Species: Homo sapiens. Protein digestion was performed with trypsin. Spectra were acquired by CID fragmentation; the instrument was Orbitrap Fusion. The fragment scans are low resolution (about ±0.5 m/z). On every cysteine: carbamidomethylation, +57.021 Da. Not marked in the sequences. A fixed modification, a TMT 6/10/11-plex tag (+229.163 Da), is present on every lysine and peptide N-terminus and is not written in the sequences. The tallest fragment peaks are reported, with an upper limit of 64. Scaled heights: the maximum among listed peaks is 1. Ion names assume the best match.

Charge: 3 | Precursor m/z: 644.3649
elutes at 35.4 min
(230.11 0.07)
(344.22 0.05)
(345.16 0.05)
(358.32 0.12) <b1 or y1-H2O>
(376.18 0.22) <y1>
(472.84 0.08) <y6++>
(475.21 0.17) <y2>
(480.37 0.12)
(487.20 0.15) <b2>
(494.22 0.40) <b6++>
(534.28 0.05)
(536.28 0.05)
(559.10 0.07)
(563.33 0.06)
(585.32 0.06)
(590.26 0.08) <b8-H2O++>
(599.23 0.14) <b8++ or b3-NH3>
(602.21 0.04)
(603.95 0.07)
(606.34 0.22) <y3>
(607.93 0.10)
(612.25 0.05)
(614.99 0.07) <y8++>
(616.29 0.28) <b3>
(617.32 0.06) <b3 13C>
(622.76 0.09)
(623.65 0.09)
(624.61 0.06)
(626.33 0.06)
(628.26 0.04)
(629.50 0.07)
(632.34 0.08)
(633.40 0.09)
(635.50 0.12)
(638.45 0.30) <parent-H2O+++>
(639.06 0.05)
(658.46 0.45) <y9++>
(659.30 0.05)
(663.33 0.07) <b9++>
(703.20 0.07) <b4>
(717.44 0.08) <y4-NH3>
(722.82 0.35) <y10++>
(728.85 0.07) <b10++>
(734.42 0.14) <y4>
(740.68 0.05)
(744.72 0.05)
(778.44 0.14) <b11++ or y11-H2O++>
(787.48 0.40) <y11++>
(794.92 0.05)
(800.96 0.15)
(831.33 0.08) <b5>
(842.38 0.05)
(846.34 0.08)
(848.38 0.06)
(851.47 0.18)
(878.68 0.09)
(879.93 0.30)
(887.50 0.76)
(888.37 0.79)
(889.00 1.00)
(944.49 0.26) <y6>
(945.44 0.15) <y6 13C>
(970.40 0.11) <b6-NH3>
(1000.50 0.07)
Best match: QEESQRPIQMVK
Match confidence: 99%
Calculated mass: 1930.0712 Da
Intensity explained: 46%
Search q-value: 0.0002
Species: Homo sapiens